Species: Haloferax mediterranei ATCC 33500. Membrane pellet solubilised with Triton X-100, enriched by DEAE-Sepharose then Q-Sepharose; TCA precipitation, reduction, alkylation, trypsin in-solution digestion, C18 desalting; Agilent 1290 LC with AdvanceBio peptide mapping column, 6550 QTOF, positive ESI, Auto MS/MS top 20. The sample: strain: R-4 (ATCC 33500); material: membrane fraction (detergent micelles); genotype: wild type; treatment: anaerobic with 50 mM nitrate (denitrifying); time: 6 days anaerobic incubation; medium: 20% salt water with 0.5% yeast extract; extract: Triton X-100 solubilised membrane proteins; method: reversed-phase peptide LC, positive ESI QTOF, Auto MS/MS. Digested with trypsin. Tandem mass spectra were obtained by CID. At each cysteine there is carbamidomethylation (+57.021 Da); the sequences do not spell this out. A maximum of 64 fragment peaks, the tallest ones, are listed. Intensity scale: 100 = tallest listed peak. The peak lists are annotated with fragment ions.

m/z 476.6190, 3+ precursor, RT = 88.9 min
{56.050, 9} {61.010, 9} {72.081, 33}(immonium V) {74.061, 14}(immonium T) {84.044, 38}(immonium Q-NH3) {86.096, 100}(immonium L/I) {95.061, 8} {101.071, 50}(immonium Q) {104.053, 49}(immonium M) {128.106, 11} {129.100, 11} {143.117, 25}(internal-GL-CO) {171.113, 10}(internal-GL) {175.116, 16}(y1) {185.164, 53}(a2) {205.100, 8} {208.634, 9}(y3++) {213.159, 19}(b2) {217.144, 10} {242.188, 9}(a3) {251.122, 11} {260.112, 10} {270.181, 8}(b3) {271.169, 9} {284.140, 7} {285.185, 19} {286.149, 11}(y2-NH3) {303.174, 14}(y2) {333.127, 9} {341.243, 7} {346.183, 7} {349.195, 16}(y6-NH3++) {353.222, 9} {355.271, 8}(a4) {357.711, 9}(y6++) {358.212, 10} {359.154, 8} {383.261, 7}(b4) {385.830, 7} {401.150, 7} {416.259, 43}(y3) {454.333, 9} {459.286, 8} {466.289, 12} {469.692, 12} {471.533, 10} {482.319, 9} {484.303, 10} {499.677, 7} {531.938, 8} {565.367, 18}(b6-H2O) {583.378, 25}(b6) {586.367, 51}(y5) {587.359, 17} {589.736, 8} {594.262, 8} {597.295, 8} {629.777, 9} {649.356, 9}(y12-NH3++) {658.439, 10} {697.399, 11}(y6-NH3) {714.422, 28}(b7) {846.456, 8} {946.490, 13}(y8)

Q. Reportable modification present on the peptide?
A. Nope.

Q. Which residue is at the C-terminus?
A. Arginine (R)

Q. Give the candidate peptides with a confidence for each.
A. LVGLVTMQGILQR
Confidence: 99%

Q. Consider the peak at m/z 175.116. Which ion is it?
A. m/z 175.116 is identified as y1, representing the last residue (R), charge 1+.

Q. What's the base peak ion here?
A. m/z 86.096 is due to immonium L/I, that is, the immonium ion of leucine or isoleucine.

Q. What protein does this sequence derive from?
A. Inosine-5'-monophosphate dehydrogenase (guaB, I3R435), residues 206 to 218.